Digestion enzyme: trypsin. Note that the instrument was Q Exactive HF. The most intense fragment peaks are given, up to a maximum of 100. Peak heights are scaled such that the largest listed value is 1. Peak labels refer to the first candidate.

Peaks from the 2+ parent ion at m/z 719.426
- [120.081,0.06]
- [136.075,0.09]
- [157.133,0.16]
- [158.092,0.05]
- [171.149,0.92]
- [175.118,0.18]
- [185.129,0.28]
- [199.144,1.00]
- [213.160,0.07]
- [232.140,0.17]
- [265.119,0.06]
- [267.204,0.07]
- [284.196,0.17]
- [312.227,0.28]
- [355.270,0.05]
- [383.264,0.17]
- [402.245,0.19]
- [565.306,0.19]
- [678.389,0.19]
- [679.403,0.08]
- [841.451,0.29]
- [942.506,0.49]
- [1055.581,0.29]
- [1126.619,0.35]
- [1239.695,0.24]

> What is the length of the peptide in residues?
It contains 13 residues.

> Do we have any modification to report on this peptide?
The answer is no.

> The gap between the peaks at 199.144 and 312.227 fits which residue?
Subtraction gives 113.083, which matches the residue mass of leucine or isoleucine (L/I) (113.084).

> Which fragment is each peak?
m/z 175.118: y1
m/z 232.140: y2
m/z 402.245: y4
m/z 565.306: y5
m/z 678.389: y6
m/z 841.451: y7
m/z 942.506: y8
m/z 1055.581: y9
m/z 1126.619: y10
m/z 1239.695: y11
m/z 199.144: b2
m/z 312.227: b3
m/z 383.264: b4
m/z 158.092: y1-NH3
m/z 171.149: a2
m/z 355.270: a4
m/z 157.133: internal IA-CO
m/z 185.129: internal IA
m/z 213.160: internal VI
m/z 265.119: internal TY
m/z 284.196: internal VIA
m/z 136.075: Y immonium

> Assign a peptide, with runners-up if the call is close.
VVIALTYIYGIGR (prob. 99%)

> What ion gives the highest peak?
The peak at m/z 199.144 belongs to b2, i.e. the first 2 residues (VV), charge 1+.

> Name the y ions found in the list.
y1, y2, y4, y5, y6, y7, y8, y9, y10 and y11.

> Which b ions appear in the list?
b2, b3 and b4.

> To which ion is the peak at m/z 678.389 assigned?
The ion at m/z 678.389 is y6, corresponding to the last 6 residues (IYGIGR), charge 1+.